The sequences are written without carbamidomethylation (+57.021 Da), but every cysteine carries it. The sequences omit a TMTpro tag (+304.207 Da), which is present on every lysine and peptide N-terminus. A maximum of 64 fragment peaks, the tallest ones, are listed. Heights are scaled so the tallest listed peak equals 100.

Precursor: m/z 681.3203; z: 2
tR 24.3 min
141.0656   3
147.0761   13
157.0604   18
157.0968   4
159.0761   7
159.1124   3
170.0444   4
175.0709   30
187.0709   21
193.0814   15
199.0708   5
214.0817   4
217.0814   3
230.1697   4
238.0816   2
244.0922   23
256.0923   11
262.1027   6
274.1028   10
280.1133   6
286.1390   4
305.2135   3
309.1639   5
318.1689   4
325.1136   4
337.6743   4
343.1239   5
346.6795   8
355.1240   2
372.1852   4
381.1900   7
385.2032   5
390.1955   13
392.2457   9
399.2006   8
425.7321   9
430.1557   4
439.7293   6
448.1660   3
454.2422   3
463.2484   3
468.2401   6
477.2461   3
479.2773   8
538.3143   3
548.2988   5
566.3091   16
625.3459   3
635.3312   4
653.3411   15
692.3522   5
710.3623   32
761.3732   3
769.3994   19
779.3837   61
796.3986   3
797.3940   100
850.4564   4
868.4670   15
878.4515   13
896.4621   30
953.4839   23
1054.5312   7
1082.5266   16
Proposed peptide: SSSSGSVGESSS, high
Chemical formula: C46[13C]7H89N13[15N]2O26; Monoisotopic mass: 1360.6279 Da; Error: -1.3 ppm; Cleavages seen: 10 of 11; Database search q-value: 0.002; Order taken from the database: none
Labelled peaks:
y2	193.0814
y3	280.1133
b1	392.2457
b2	479.2773
b3	566.3091
b4	653.3411
b5	710.3623
b6	797.3940
b7	896.4621
b8	953.4839
b9	1082.5266
y2-H2O	175.0709
y3-H2O	262.1027
y5-H2O	448.1660
b3-H2O	548.2988
b4-H2O	635.3312
b5-H2O	692.3522
b6-H2O	779.3837
b7-H2O	878.4515
a3	538.3143
a4	625.3459
a6	769.3994
a7	868.4670
a9	1054.5312
internal VG	157.0968
internal GE-CO	159.0761
internal GE	187.0709
internal ES-H2O	199.0708
internal ES	217.0814
internal GES-H2O	256.0923
internal GES	274.1028
internal VGE	286.1390
cleaved tag	305.2135

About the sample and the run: Sample organism: Homo sapiens. Protease used: trypsin. Mass spectrometer Orbitrap Exploris 480, fragmentation HCD.